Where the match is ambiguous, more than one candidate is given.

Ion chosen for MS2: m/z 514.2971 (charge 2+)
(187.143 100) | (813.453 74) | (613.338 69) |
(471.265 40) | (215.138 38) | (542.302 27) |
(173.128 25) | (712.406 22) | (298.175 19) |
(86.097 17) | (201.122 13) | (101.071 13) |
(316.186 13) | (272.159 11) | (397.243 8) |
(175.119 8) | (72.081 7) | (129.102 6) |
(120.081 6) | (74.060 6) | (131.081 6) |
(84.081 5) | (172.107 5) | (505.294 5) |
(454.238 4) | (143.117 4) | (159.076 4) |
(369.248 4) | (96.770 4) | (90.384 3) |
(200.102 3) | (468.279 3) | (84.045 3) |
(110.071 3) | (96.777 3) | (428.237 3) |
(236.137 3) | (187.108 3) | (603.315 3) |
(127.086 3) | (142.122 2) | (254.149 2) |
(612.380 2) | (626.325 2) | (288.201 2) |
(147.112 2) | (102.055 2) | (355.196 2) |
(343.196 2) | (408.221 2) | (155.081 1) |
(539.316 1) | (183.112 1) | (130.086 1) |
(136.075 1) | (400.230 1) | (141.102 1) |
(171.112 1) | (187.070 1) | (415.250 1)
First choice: TITVAAPGAAR
Reliability: firm, 99%
PTMs: none
Calculated mass: 1026.5822 Da
Precursor mass error: -2.5 ppm
Bonds covered: 6 of 10
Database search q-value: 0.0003
Precursor neutral mass: 1026.580 Da
Residues whose order the peaks leave open: T1-I2, P7-A10
Peak identities: 72.08 [imm(V)], 74.06 [a1], 86.10 [imm(L/I)], 127.09 [int. PG-28], 143.12 [int. VA-28], 155.08 [int. PG], 171.11 [int. VA], 173.13 [int. TV-28], 175.12 [y1], 183.11 [int. TV-18], 187.14 [a2], 200.10 [int. GAA], 201.12 [int. TV], 215.14 [b2], 236.14 [y5(2+)], 254.15 [int. TVA-18], 272.16 [int. TVA], 298.18 [b3-18], 316.19 [b3], 343.20 [int. TVAA], 397.24 [b4-18], 415.25 [b4], 454.24 [y5-17], 468.28 [b5-18], 471.27 [y5], 505.29 [precursor-18(2+)], 539.32 [b6-18], 542.30 [y6], 613.34 [y7], 712.41 [y8], 813.45 [y9]

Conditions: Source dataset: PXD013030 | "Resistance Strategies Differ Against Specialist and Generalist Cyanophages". Experimental condition: organism: Synechococcus; treatment: cyanophage infection. The proteins underwent trypsin digestion. MS instrument: Q Exactive | fragmentation: HCD.